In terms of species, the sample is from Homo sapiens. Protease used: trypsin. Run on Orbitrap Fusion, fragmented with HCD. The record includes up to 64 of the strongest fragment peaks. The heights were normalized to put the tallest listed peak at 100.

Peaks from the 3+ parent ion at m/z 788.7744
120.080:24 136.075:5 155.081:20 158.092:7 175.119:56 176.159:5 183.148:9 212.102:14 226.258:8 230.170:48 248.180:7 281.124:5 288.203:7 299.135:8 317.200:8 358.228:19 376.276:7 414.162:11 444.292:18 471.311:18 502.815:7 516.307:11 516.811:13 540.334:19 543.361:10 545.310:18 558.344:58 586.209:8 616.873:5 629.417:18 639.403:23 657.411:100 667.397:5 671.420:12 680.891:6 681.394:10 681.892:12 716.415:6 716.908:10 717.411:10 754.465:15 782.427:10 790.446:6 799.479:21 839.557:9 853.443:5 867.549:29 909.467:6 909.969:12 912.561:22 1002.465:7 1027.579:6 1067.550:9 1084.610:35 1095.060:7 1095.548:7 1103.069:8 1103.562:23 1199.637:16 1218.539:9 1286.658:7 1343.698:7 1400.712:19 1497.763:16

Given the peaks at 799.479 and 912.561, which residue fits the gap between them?
With a residue mass of 113.084, leucine or isoleucine (L/I) matches the gap of 113.082.

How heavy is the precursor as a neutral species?
Neutral mass: 2363.301 Da; formula: (m/z − 1.00728) × 3.

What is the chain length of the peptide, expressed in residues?
It has 21 residues.

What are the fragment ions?
155.081 -> PG internal, 158.092 -> y1-NH3, 175.119 -> y1, 212.102 -> PGG internal, 230.170 -> cleaved tag, 288.203 -> y2, 299.135 -> PGGS internal, 358.228 -> b1, 414.162 -> PGGSN(deam) internal, 444.292 -> y4, 471.311 -> b2, 540.334 -> b3-H2O, 543.361 -> y5, 558.344 -> b3, 629.417 -> a4, 639.403 -> b4-H2O, 657.411 -> b4, 671.420 -> y6, 754.465 -> b5, 799.479 -> y7, 839.557 -> a6, 867.549 -> b6, 912.561 -> y8, 1027.579 -> y9, 1084.610 -> y10, 1199.637 -> y11, 1286.658 -> y12, 1343.698 -> y13, 1400.712 -> y14, 1497.763 -> y15

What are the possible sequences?
(tmt)-QLSVPIPGGSN(deam)GDIQQVGVIR [99%]